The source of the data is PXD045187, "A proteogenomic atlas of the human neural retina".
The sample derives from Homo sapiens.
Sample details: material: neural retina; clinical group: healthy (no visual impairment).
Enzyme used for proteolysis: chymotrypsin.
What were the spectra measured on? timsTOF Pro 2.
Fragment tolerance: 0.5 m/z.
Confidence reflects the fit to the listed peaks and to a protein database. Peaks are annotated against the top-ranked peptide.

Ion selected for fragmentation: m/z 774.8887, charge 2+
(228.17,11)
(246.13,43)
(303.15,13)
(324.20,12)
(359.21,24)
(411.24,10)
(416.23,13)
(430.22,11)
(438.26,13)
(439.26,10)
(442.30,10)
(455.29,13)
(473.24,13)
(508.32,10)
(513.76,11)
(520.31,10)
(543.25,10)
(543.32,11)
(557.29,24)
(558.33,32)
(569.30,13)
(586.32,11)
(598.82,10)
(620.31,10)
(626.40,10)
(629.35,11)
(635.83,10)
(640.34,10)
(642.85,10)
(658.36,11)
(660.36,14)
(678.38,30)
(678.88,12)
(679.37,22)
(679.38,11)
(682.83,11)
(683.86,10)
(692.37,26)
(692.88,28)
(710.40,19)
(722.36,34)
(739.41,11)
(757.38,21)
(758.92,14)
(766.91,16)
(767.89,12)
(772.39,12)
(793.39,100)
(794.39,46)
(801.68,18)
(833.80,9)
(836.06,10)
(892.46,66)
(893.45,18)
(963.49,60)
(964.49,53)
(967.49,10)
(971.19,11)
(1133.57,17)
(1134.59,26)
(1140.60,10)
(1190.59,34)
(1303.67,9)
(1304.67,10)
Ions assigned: y6 (722.36), y7 +A (793.39), y8 +V (892.46), y9 +A (963.49), y11 +GL (1133.57), y12 +G (1190.59), y13 +L (1303.67), b2 +MN (246.13), b3 +L (359.21), b4 +G (416.23), b5 +G (473.24), b6 +L (586.32), b2-H2O (228.17), b5-H2O (455.29), b6-NH3 (569.30), b7-NH3 (640.34), b8-NH3 (739.41), a7 (629.35), a6 or y11-H2O^2+ (558.33), y7 isotope (794.39), y8 isotope (893.45)
Ranked matches:
* MNLGGLAVARDDGLF (good, 90%)
Theoretical neutral mass: 1547.7766 Da | Error: -8.9 ppm | Bond coverage: 8 of 14 | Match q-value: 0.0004 | Source protein: Transgelin-2 (TAGLN2, P37802) | Location: 130-144 | Species: Homo sapiens | Order taken from the database: M1-N2, R10-F15